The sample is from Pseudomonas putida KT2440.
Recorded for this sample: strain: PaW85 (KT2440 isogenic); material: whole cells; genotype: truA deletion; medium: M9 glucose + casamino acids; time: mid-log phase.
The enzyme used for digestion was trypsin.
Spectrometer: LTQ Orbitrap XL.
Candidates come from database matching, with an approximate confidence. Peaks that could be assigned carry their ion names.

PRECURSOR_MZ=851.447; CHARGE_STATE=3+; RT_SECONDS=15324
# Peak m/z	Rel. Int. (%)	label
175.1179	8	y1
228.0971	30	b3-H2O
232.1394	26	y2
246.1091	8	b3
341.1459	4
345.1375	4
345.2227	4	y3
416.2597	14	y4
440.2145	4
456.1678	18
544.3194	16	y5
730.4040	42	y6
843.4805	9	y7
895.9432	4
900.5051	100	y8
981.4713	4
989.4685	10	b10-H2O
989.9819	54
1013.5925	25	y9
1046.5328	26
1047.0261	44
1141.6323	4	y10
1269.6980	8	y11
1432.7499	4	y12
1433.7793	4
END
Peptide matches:
- SSALSFGTQQIYQQLGLWQAIGR (prob. 99%)
Monoisotopic mass: 2551.3183 Da | Share of listed intensity explained: 65% | Bond coverage: 13 of 22 | Species: Pseudomonas putida | Neutral mass: 2551.319 Da